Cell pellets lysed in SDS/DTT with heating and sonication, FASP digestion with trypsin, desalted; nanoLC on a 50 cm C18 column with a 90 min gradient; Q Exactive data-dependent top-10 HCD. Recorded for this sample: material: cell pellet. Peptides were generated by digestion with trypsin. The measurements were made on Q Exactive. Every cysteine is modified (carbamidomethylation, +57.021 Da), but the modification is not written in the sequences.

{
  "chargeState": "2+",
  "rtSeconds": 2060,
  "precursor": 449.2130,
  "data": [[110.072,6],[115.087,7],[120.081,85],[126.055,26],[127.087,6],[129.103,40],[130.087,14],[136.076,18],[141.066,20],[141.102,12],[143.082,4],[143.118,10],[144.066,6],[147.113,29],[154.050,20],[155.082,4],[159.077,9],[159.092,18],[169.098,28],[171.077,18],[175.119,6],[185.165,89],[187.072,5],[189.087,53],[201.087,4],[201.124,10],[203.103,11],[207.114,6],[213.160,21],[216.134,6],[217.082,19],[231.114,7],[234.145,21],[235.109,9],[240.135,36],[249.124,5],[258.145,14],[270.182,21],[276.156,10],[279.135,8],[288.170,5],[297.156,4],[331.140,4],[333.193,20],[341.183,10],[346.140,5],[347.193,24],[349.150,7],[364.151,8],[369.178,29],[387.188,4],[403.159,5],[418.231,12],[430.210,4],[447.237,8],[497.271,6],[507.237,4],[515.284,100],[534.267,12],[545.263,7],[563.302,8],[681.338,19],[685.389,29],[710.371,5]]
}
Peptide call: SEFSNWK
How sure: 90%
Other contenders: -
Chemical formula: C41H56N10O13 | Calculated mass: 896.4028 Da | Share of listed intensity explained: 32% | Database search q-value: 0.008 | Source protein: Autotransporter domain-containing protein (HMPREF9195_01204, A0AA87NRW3) | Location: 610-616 | Order not fixed by the main ion series: S1-E2
Marked peaks: [(120.08, "imm(F)"), (189.09, "a2"), (129.10, "y1-H2O"), (147.11, "y1"), (333.19, "y2"), (681.34, "y5"), (217.08, "b2"), (159.09, "imm(W)"), (130.09, "y1-NH3"), (534.27, "y4"), (447.24, "y3"), (364.15, "b3"), (349.15, "int(FSN)"), (346.14, "b3-H2O"), (430.21, "y3-NH3"), (331.14, "int(FSN-H2O)")]
Probably co-isolated: LVGIPAAEK, 2+, precursor 449.28. Ions: b2 213.16, b3 270.18, y2 276.16, y3 347.19, y4 418.23, y5 515.28, y7 685.39